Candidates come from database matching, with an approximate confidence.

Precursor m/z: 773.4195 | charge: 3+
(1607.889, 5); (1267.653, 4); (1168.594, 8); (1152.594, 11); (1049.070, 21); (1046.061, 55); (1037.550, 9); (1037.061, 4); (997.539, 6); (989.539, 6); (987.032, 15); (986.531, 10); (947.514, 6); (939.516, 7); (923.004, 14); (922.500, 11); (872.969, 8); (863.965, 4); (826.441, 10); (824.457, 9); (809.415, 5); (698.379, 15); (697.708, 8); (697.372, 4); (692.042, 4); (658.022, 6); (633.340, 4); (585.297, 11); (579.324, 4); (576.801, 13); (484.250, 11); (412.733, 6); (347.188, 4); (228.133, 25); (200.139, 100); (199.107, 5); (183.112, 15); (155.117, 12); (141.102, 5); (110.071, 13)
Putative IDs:
1) NLPTINRLEVGGDIQLTHVQT [high]
Modified residues: none | Formula: C100H168N30O33 | Calculated mass: 2317.2390 Da | Error: -1.0 ppm | Matched intensity: 68% | Cleavages seen: 10 of 20 | Species: Homo sapiens
Ions assigned: immonium H at 110.071 | int. PT at 199.107 | a2 at 200.139 | b2 at 228.133 | y3 at 347.188 | y4 at 484.250 | y5 at 585.297 | y19^3 at 697.708 | y6 at 698.379 | y7-17 at 809.415 | y7 at 826.441 | y8-17 at 922.500 | y8 at 939.516 | b18^2 at 986.531 | b18^2 iso1 at 987.032 | y18^2 at 997.539 | y19-18^2 at 1037.061 | y19-17^2 at 1037.550 | y19^2 at 1046.061 | y11 at 1168.594 | y12 at 1267.653

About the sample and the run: Taxon: Homo sapiens. Sample details: extract: whole proteome; method: triplex SILAC (light/medium/heavy), basic reversed-phase fractionation, Q Exactive; silac mix: light lenalidomide 1 uM, medium lenalidomide 10 uM, heavy DMSO; fraction: 12. These are HCD spectra.